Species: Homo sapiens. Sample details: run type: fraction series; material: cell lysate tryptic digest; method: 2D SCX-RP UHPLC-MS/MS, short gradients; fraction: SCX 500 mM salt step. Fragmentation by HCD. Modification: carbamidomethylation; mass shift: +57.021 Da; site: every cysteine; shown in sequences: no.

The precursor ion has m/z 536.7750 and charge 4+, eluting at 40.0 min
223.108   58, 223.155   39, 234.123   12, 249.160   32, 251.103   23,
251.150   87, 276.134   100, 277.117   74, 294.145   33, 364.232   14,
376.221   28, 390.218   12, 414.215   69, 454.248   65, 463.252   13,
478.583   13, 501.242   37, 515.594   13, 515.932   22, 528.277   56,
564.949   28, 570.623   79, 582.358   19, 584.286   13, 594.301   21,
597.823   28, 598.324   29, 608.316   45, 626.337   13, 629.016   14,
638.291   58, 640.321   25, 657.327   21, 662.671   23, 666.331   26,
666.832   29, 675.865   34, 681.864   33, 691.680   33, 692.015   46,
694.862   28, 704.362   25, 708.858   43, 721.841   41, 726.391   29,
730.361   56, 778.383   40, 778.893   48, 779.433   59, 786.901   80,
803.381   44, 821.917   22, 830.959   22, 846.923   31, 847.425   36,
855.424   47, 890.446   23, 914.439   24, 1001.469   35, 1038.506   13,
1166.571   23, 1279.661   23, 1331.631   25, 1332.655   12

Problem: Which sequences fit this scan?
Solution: ASYIHLQGSDLRPQFHQF (prob. 99%)

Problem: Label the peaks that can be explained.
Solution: 276.134 [y2-H2O]; 277.117 [y2-NH3]; 294.145 [y2]; 364.232 [internal IHL]; 414.215 [internal YIH]; 501.242 [internal SYIH]; 528.277 [y8-NH3++]; 570.623 [y14+++]; 584.286 [b11-H2O++]; 594.301 [y9++]; 608.316 [y15+++]; 657.327 [y11-H2O++]; 662.671 [y16+++]; 666.331 [y11++]; 666.832 [y11++ isotope]; 691.680 [y17+++]; 692.015 [y17+++ isotope]; 721.841 [y12-NH3++]; 730.361 [y12++]; 778.383 [y13-NH3++]; 786.901 [y13++]; 803.381 [y6]; 846.923 [y14-NH3++]; 847.425 [y14-NH3++ isotope]; 855.424 [y14++]; 1331.631 [y11]

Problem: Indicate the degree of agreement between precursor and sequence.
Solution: Error in ppm: +5.1 (calculated m/z 536.7723).

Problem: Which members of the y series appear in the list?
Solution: y2, y6, y9, y11, y12, y13, y14, y15, y16 and y17.